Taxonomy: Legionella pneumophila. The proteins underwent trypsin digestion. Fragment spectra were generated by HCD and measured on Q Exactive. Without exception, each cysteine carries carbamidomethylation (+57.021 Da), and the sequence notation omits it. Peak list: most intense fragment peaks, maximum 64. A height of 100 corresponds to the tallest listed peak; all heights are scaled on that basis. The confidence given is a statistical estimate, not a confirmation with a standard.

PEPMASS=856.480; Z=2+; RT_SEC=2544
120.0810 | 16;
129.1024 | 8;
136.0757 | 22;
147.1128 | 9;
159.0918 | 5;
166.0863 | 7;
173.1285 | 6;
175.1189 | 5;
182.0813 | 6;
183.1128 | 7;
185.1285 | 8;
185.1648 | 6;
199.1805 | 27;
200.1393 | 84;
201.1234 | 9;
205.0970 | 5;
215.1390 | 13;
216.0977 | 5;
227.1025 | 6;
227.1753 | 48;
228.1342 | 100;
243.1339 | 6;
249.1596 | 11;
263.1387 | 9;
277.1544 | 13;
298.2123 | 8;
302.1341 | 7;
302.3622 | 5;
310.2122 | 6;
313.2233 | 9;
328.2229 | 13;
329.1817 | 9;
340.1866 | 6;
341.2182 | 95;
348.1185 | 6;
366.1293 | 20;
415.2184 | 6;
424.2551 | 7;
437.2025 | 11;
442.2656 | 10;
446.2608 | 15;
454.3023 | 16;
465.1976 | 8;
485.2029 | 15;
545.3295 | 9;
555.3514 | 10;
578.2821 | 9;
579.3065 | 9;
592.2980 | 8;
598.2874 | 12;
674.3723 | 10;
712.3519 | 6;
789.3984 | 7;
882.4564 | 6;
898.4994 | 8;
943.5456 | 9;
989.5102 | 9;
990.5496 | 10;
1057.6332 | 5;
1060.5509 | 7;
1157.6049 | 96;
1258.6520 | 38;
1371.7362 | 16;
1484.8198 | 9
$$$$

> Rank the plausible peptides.
NILLTPASLDEVGIEK
Reliability: 99%
Alternatives: none

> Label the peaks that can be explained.
129.1024	y_1-H2O
147.1128	y_1
173.1285	int SL-CO
183.1128	int SL-H2O
199.1805	int IL-CO
200.1393	a_2
201.1234	int SL
215.1390	int LT
227.1753	int IL
228.1342	b_2
243.1339	int IE
310.2122	int LLT-H2O
313.2233	a_3
328.2229	int LLT
341.2182	b_3
446.2608	y_4
454.3023	b_4
545.3295	y_5
555.3514	b_5
579.3065	y_11(2+)
674.3723	y_6
789.3984	y_7
989.5102	y_9
1060.5509	y_10
1157.6049	y_11
1258.6520	y_12
1371.7362	y_13
1484.8198	y_14

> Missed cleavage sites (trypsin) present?
It has none.

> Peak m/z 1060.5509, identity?
Peak m/z 1060.5509 -> y_10: the last 10 residues (ASLDEVGIEK), charge 1+.

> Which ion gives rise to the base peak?
m/z 228.1342 is labelled b_2, which refers to the first 2 residues (NI), charge 1+.

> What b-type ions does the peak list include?
b2, b3, b4 and b5.